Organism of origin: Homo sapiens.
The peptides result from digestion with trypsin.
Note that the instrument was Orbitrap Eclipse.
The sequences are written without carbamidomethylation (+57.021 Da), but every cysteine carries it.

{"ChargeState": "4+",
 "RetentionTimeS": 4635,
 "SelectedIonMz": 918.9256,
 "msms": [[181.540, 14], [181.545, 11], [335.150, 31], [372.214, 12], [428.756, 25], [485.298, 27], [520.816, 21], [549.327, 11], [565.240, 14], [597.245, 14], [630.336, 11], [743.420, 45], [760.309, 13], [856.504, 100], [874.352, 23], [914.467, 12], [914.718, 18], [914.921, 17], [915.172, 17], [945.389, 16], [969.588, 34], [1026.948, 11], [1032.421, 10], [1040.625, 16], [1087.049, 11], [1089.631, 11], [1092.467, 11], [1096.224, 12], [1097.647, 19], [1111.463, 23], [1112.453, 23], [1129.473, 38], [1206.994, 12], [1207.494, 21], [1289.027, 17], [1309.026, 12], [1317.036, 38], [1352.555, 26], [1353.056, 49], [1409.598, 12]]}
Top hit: RPYGVGLLIAGYDDMGPHIFQT[-18.0106]CPSANYFDCR - 35%
Neutral mass: 3671.673 Da
Fragment assignments: 335.150 -> y2 +CR | 597.245 -> y4 +FD | 760.309 -> y5 +Y | 874.352 -> y6 +N | 945.389 -> y7 +A | 1032.421 -> y8 +S | 1129.473 -> y9 +P | 565.240 -> y9++ | 1206.994 -> y20++ | 1317.036 -> y22++ +GY | 1352.555 -> y23++ +A | 630.336 -> b6 | 743.420 -> b7 +L | 372.214 -> b7++ | 856.504 -> b8 +L | 428.756 -> b8++ | 969.588 -> b9 +I | 485.298 -> b9++ | 1040.625 -> b10 +A | 520.816 -> b10++ | 1097.647 -> b11 +G | 549.327 -> b11++ | 1087.049 -> b20++ | 1111.463 -> y9-H2O | 1112.453 -> y9-NH3 | 1207.494 -> y20++ iso1 | 1353.056 -> y23++ iso1